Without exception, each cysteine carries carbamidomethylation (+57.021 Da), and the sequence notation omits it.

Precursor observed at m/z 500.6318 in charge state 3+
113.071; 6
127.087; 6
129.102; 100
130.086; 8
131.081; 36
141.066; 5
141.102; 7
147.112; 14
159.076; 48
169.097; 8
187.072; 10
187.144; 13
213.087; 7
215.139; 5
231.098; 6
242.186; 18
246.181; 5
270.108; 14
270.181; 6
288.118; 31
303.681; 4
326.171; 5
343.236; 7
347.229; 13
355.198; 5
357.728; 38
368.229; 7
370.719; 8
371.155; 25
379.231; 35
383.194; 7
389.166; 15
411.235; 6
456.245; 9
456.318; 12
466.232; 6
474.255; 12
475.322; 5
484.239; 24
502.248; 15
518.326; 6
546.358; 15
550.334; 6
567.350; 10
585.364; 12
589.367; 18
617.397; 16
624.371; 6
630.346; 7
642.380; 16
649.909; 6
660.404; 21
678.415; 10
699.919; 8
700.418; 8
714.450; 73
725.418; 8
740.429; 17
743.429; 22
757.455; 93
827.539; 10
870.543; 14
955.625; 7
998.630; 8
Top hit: TGETIKIPAAK(carb)TVK, 85%
Modified residues: carbamylation on K11
Theoretical neutral mass: 1498.8719 Da
Precursor mass error: +1.1 ppm
Source protein: Bacterial DNA-binding family protein (hupB, A0A081V8L5)
Measured neutral mass: 1498.874 Da
Interpreted peaks: {"147.11": "y1", "246.18": "y2", "347.23": "y3", "518.33": "y4", "589.37": "y5", "660.40": "y6", "757.46": "y7", "379.23": "y7++", "870.54": "y8", "998.63": "y9", "699.92": "y13++", "159.08": "b2", "288.12": "b3", "389.17": "b4", "502.25": "b5", "630.35": "b6", "743.43": "b7", "129.10": "y1-H2O", "130.09": "y1-NH3", "740.43": "y7-NH3", "370.72": "y7-NH3++", "141.07": "b2-H2O", "270.11": "b3-H2O", "371.16": "b4-H2O", "484.24": "b5-H2O", "725.42": "b7-H2O", "131.08": "a2", "474.26": "a5", "141.10": "int. PA-CO", "169.10": "int. PA", "187.07": "int. GE", "187.14": "int. TI-CO", "213.09": "int. ET-H2O", "215.14": "int. TI", "231.10": "int. ET", "242.19": "int. IK", "343.24": "int. TIK", "411.24": "int. PAAK(carb)", "456.32": "int. TIKI", "700.42": "y13++ 13C"}

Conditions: The material is from Burkholderia sp. H5.7(2011). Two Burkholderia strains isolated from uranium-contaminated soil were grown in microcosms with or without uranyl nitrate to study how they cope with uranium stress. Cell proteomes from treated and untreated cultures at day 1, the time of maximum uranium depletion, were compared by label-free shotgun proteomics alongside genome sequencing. Experimental condition: strain: SRS-46; genome: SAMN08567954; material: cells; treatment: uranyl nitrate; dose: 1000 µM uranium; time: 1 day; medium: 4 M medium with 0.04% yeast extract. Enzyme used for proteolysis: trypsin. The mass spectrometer used for acquisition was Q Exactive.